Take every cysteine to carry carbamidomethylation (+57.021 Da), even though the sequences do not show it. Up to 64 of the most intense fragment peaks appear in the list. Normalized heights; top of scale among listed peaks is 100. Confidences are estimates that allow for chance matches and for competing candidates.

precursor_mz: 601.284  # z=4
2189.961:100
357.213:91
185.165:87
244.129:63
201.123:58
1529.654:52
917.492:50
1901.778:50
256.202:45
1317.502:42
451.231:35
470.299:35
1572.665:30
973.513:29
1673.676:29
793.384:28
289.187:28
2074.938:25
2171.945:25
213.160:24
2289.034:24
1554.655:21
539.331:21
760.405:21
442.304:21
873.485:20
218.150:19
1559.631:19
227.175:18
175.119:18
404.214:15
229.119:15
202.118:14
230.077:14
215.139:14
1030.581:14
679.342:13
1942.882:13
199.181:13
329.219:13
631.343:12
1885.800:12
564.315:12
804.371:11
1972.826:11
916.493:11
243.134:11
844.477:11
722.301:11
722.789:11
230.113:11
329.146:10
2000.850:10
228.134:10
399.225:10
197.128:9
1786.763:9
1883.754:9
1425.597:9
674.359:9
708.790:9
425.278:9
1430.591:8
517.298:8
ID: LVDDQQLHLNAEDIENLDAAK, carrying a calcium ion in place of two protons (+37.947 Da) at an undetermined site
Match confidence: tentative, 40%
Competing matches: other, tentative, 60%
Precursor neutral mass: 2401.107 Da
Peak labels: 218.150 y2 | 289.187 y3 | 404.214 y4 | 517.298 y5 | 631.343 y6 | 2074.938 y18 | 2189.961 y19 | 2289.034 y20 | 213.160 b2 | 1529.654 b13 | 201.123 y2-NH3 | 1942.882 y17-NH3 | 2171.945 y19-H2O | 185.165 a2

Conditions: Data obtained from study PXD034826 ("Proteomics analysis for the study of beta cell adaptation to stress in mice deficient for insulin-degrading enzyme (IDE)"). Sample source (organism): Mus musculus. The sample: strain: NOD; material: pancreatic islets. Proteolysis was carried out with trypsin. The mass spectrometer used for acquisition was timsTOF. Peaks come from MaxQuant's processed lists, in which most multiply charged fragments are given as 1+.